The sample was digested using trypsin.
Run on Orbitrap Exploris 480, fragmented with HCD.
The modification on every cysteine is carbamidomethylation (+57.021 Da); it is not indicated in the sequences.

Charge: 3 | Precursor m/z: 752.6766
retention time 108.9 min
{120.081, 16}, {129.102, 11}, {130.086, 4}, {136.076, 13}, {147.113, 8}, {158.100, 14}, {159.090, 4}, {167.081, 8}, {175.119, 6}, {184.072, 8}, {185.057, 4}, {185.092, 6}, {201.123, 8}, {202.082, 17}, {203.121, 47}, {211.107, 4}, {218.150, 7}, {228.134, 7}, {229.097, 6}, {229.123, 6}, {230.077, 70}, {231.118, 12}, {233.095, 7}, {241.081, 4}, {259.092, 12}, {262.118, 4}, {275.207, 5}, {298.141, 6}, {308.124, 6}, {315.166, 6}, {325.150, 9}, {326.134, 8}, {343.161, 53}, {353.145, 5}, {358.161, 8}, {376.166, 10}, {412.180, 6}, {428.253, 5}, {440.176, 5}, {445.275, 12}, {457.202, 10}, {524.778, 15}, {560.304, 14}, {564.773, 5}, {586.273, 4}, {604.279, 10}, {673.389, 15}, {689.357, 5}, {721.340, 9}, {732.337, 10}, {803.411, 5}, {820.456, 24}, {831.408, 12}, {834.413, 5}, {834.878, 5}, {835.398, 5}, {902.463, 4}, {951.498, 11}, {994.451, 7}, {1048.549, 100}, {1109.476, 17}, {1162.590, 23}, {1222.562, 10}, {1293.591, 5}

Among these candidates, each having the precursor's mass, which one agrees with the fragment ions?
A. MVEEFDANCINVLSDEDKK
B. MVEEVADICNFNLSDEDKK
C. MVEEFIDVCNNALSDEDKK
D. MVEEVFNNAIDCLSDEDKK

D

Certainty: 0.99
Fragment matches: 120.081 is immonium F | 129.102 is y1-18 | 130.086 is y1-17 | 147.113 is y1 | 203.121 is a2 | 231.118 is b2 | 275.207 is y2 | 721.340 is y6 | 834.413 is y7 | 834.878 is y14(2+) | 994.451 is y8 | 1109.476 is y9 | 1222.562 is y10 | 1293.591 is y11
Probably co-isolated: NDLNPMFLDQVAK (2+, m/z 752.88): 218.150 is y2 | 230.077 is b2 | 343.161 is b3 | 445.275 is y4 | 457.202 is b4 | 560.304 is y5 | 673.389 is y6 | 820.456 is y7 | 951.498 is y8 | 1048.549 is y9 | 1162.590 is y10